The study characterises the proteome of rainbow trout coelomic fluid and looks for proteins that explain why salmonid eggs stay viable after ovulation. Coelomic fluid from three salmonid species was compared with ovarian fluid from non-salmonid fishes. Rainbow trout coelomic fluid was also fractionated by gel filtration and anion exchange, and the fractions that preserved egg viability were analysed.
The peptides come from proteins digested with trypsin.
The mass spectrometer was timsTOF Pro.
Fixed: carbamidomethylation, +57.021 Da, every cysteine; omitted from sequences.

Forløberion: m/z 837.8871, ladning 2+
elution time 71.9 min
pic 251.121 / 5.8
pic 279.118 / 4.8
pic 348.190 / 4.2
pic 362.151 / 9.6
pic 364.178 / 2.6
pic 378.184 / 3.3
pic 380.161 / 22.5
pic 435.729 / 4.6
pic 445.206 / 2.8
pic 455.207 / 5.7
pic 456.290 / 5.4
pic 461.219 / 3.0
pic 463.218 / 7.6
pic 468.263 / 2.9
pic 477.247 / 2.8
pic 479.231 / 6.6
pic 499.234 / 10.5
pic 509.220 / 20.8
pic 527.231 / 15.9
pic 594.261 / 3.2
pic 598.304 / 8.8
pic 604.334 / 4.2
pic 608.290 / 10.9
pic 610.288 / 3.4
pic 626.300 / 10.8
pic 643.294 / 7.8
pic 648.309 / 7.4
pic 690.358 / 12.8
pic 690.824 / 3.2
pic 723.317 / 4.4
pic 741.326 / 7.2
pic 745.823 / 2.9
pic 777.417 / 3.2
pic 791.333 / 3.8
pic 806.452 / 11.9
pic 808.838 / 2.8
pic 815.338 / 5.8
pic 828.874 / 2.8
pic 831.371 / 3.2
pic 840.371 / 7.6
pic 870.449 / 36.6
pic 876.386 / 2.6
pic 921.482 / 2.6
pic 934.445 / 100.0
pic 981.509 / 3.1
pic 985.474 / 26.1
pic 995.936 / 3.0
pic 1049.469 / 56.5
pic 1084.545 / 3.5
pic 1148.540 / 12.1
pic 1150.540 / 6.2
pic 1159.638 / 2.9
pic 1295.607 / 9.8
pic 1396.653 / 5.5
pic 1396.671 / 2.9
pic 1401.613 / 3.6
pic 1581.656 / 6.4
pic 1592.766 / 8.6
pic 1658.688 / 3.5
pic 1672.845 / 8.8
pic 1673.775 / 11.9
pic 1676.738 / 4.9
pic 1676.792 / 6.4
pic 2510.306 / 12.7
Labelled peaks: a(2) = 251.121, b(2) = 279.118, internal TFV = 348.190, b(3)-H2O = 362.151, b(3) = 380.161, y(4) = 456.290, internal TFVD = 463.218, a(4) = 499.234, b(4)-H2O = 509.220, b(4) = 527.231, a(5) = 598.304, b(5)-H2O = 608.290, b(5) = 626.300, y(11)(2+) = 648.309, y(6) = 690.358, b(6)-H2O = 723.317, b(6) = 741.326, parent-H2O(2+) = 828.874, y(8)-CH4SO = 870.449, y(8) = 934.445, y(9)-CH4SO = 985.474, y(9) = 1049.469, y(10)-CH4SO = 1084.545, y(10) = 1148.540, y(11) = 1295.607, y(12) = 1396.653
Putative IDs:
- MFTFVDPM(+15.99)SM(+15.99)APLR (confidence 0.99)
Precursor mass error: -1.1 ppm | Matched intensity: 69% | Backbone bonds with an ion: 7 of 13 | Measured neutral mass: 1673.760 Da | Residues the ladder does not order: M1-F2, P7-M8, S9-M10, A11-R14